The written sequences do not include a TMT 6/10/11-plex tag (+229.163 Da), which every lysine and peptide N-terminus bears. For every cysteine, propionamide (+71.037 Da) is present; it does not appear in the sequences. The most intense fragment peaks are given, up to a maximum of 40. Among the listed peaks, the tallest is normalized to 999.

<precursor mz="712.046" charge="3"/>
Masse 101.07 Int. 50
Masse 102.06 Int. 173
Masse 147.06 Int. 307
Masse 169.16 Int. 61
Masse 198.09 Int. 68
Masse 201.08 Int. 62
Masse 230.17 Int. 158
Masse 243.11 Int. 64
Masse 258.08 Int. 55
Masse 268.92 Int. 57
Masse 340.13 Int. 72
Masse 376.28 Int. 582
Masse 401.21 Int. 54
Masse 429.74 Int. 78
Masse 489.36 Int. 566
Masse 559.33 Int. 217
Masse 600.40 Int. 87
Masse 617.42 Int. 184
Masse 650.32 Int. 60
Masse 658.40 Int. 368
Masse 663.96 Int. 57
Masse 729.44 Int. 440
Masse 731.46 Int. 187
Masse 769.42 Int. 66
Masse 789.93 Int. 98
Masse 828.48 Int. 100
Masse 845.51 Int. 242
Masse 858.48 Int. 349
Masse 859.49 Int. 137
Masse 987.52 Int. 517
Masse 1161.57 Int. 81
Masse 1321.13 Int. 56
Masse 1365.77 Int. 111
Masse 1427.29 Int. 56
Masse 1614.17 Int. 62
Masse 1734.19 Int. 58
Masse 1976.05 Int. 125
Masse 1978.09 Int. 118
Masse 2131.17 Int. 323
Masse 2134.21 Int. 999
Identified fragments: 376.28 [y1 +K], 489.36 [y2 +L], 617.42 [y3 +Q], 731.46 [y4 +N], 845.51 [y5 +N], 559.33 [b3 +LTD], 658.40 [b4 +V], 729.44 [b5 +A], 858.48 [b6 +E], 987.52 [b7 +E], 1161.57 [b8 +C], 600.40 [y3-NH3], 828.48 [y5-NH3], 101.07 [imm. Q], 102.06 [imm. E], 230.17 [cleaved tag]
Proposed sequence: LTDVAEECQNNQLK
How sure: 99%
Molecular formula: C84[13C]8H154N22[15N]2O31S
Calculated monoisotopic mass: 2133.1142 Da
Share of listed intensity explained: 57%
Bonds covered: 11 of 13
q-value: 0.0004
Stretches of unproven order: L1-D3

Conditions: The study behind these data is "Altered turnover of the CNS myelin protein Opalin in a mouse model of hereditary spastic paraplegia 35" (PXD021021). Species of origin: Mus musculus. Conditions of this sample: material: brain myelin; mixed conditions: wild type and FA2H knockout at 6, 13 and 17 months. The digestion used trypsin. Instrument = LTQ Orbitrap Velos. Fragment m/z values are singly charged equivalents where a charge could be assigned, and as recorded otherwise.